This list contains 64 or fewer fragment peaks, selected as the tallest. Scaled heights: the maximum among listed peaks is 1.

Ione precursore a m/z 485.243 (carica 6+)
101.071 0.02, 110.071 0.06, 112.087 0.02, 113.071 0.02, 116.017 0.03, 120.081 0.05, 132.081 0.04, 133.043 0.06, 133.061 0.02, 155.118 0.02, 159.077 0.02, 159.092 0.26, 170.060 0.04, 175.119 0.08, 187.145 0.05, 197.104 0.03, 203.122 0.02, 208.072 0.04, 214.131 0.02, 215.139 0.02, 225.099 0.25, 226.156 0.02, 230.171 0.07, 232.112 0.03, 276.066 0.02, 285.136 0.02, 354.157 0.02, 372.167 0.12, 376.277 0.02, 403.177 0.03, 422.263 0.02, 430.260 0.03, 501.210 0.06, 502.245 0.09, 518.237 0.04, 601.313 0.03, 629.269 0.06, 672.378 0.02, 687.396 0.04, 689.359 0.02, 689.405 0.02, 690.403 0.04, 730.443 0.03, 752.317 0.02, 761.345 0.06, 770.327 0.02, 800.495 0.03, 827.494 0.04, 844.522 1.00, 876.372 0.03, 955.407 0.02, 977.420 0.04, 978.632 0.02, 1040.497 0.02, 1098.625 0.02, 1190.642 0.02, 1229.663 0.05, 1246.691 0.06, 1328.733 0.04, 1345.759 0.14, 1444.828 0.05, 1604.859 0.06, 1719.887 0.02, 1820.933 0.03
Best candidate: SHFEQWGTLTDC[+57.0215]VVMRDPNTK[+229.1629]R, 99%
Modified residues: carbamidomethylation on C12 and a TMT 6/10/11-plex tag on K21
Elemental formula: C122[13C]4H197N36[15N]O38S2
Calculated mass: 2905.4166 Da
Cleavages seen: 12 of 21
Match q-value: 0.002
Fragment ions: 101.071 imm(Q) | 110.071 imm(H) | 112.087 imm(R-NH3) | 120.081 imm(F) | 133.043 imm(C(cam)) | 159.077 internal GT | 159.092 imm(W) | 175.119 y1 | 187.145 internal TL-CO | 197.104 a2 | 215.139 internal TL | 225.099 b2 | 230.171 cleaved tag | 276.066 internal DC[+57.0215] | 285.136 internal HF | 354.157 b3-H2O | 372.167 b3 | 403.177 internal MRD | 501.210 b4 | 502.245 internal VMRD | 629.269 b5 | 730.443 y4-NH3 | 827.494 y5-NH3 | 844.522 y5 | 955.407 b8-H2O | 1098.625 y7-NH3 | 1229.663 y8-NH3 | 1246.691 y8 | 1328.733 y9-NH3 | 1345.759 y9 | 1444.828 y10 | 1604.859 y11 | 1719.887 y12 | 1820.933 y13

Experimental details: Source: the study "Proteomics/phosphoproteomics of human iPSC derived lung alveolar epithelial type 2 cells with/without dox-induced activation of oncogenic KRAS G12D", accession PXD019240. Taxonomy: Homo sapiens. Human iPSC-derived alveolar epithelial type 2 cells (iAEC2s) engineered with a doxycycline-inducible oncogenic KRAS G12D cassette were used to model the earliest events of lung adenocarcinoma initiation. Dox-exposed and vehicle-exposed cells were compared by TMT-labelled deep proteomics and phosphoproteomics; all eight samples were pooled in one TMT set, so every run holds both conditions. Sample conditions: strain: iPSC line with NKX2-1 GFP and SFTPC tdTomato reporters; material: iPSC-derived alveolar epithelial type 2 cells; genotype: doxycycline-inducible KRAS G12D in AAVS1; extract: whole proteome; tmt mix: doxycycline vs vehicle. The digesting enzyme was trypsin. Run on Q Exactive HF-X. Where isotope peaks gave a fragment's charge, it was converted to its singly charged m/z.